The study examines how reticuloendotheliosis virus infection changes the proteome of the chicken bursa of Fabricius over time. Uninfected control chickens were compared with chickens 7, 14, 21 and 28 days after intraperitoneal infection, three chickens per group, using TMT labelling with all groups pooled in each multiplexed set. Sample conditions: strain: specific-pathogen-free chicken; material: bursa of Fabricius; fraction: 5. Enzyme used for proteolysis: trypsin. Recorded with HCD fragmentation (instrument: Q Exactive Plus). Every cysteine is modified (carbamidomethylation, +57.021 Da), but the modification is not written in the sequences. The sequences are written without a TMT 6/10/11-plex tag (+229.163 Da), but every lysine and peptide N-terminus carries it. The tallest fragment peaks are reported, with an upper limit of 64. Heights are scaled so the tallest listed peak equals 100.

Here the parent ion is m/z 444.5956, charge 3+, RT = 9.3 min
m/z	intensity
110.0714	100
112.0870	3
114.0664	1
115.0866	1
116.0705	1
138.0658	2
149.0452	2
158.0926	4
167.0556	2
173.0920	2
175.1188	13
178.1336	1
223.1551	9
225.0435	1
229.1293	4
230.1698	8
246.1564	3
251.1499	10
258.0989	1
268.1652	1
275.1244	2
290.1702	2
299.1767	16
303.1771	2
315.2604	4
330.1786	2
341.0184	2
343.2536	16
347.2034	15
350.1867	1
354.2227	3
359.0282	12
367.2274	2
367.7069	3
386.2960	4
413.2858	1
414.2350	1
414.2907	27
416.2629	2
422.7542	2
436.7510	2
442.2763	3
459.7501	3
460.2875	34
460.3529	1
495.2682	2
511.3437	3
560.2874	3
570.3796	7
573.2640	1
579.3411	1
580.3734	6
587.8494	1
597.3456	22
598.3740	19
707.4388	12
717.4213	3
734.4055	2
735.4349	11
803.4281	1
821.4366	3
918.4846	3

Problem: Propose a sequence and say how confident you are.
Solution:
#1 LAPSHHLTAR [0.99]

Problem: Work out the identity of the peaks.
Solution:
110.07 H immonium
112.09 R-NH3 immonium
158.09 y1-NH3
173.09 int(TA)
175.12 y1
223.16 int(HL-CO)
229.13 y2-NH3
230.17 tag ion
246.16 y2
251.15 int(HL)
275.12 int(HH)
290.17 y5-H2O^2
299.18 y5^2
315.26 a1
330.18 y3-NH3
343.25 b1
347.20 y3
367.71 y6^2
386.30 a2
414.29 b2
436.75 b6^2
442.28 y4-H2O
459.75 y8^2
460.29 y4
495.27 y9^2
511.34 b3
570.38 a4
597.35 y5
598.37 b4
707.44 a5
717.42 b5-H2O
734.41 y6
735.43 b5
803.43 y7-H2O
821.44 y7
918.48 y8

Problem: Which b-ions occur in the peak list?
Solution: b1, b2, b3, b4, b5 and b6.

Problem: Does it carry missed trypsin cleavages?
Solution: No missed cleavages.